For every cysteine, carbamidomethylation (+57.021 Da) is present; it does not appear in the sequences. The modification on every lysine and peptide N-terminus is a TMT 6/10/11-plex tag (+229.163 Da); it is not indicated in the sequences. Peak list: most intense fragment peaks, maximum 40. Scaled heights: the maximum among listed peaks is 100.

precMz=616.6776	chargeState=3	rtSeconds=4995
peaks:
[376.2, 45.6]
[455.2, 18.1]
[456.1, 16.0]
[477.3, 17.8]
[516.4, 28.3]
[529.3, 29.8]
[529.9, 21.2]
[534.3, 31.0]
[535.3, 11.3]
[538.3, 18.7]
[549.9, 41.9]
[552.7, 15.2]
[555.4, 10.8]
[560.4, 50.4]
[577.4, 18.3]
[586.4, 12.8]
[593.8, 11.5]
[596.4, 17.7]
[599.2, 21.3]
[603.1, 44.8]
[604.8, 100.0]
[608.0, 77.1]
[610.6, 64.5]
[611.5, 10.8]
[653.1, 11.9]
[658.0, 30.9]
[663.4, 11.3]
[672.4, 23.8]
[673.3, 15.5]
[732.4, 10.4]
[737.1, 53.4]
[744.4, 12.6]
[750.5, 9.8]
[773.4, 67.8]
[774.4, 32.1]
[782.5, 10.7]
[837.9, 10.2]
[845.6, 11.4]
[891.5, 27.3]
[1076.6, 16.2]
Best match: TPMITPDLESGTK, 0.99
Mods: only the fixed ones | Molecular formula: C75[13C]8H140N16[15N]2O26S | Explained intensity: 47% | Protein match: Plexin-A1 (PLXNA1, Q9UIW2) | Taxon: Homo sapiens | Observed mass: 1847.011 Da | Residues the ladder does not order: T1-I4, P6-L8, E9-S10
Matched peaks:
| m/z | ion |
|---|---|
| 773.4 | b5 |
| 610.6 | parent-H2O^3+ |
| 737.1 | b12^2+ |
| 376.2 | y1 |
| 549.9 | b8^2+ |
| 774.4 | b5 iso1 |
| 534.3 | y3 |
| 658.0 | b10^2+ |
| 529.3 | y8-H2O^2+ |
| 516.4 | y3-H2O |
| 672.4 | b4 |
| 538.3 | y8^2+ |
| 477.3 | y2 |
| 535.3 | y3 iso1 |
| 732.4 | y5-H2O |
| 750.5 | y5 or y12-H2O^2+ |

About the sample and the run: The sample originates from Homo sapiens. Recorded for this sample: fraction: 5. The protease here was trypsin. Instrument: Orbitrap Fusion Lumos (fragmentation by CID). Fragment tolerance: 0.5 m/z.